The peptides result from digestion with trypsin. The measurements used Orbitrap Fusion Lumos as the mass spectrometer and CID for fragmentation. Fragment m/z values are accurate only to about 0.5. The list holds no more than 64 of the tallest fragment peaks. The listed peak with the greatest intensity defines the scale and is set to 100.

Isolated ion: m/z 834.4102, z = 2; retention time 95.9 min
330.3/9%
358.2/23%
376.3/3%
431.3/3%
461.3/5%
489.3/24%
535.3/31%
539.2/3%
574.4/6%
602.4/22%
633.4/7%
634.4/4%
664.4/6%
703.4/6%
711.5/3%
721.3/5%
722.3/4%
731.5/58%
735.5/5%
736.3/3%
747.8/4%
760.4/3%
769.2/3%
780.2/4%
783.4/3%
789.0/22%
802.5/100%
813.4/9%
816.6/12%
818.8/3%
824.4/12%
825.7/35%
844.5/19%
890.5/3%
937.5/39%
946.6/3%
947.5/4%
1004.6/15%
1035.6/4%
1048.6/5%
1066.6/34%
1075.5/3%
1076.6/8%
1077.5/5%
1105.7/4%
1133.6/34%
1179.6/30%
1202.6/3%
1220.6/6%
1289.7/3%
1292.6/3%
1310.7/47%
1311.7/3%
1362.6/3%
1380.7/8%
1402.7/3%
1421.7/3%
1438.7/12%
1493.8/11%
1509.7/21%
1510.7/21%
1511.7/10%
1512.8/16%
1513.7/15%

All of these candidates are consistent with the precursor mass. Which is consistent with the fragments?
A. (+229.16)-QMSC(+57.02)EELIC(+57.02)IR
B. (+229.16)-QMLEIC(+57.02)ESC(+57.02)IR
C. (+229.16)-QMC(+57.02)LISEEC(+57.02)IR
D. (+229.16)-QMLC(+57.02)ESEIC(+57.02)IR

(+229.16)-QMLEIC(+57.02)ESC(+57.02)IR, listed as B.

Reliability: confident
Interpreted peaks:
731.5  b(4)
1310.7  y(10)
937.5  y(7)
825.7  parent-H2O++
1133.6  b(7)
1066.6  y(8)
535.3  y(4)
1179.6  y(9)
489.3  b(2)
358.2  b(1)
602.4  b(3)
844.5  b(5)
1004.6  b(6)
824.4  y(6)
816.6  a(5)
1493.8  b(10)
330.3  a(1)
1380.7  b(9)
703.4  a(4)
1220.6  b(8)
664.4  y(5)
574.4  a(3)
461.3  a(2)
1048.6  y(8)-H2O
1105.7  a(7)
431.3  y(3)-NH3
1292.6  y(10)-H2O
1311.7  y(10) M+1
1202.6  b(8)-H2O
1362.6  b(9)-H2O